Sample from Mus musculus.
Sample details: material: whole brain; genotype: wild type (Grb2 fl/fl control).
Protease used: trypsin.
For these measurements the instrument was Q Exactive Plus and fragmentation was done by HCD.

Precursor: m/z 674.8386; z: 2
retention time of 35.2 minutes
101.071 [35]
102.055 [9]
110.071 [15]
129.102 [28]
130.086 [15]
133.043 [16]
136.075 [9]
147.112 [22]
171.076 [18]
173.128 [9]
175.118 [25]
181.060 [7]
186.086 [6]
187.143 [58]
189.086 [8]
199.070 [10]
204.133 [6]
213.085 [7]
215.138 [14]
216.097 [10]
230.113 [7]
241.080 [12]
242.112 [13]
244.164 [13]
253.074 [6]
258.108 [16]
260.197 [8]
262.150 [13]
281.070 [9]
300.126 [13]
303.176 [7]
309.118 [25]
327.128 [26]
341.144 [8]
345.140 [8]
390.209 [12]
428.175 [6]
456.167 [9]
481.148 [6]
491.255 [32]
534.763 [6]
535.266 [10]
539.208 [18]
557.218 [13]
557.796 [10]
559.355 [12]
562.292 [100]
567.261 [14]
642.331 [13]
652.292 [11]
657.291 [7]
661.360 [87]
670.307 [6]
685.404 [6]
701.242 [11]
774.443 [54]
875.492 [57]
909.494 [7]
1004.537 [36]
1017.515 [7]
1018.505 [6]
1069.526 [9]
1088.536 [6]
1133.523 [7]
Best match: ESQETLVATQSR
Reliability: near certain
Elemental formula: C54H93N17O23
Mass error: -0.3 ppm
Bond coverage: 9 of 11
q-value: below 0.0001
Organism: Mus musculus
Annotated peaks: 175.12 [y1], 262.15 [y2], 390.21 [y3], 491.26 [y4], 562.29 [y5], 661.36 [y6], 774.44 [y7], 875.49 [y8], 1004.54 [y9], 345.14 [b3], 557.80 [y10-H2O++], 199.07 [b2-H2O], 327.13 [b3-H2O], 456.17 [b4-H2O], 557.22 [b5-H2O], 670.31 [b6-H2O], 102.06 [a1], 189.09 [a2], 187.14 [TL-CO internal], 215.14 [TL internal], 216.10 [SQ internal], 230.11 [TQ internal], 258.11 [QE internal], 101.07 [Imm-Q]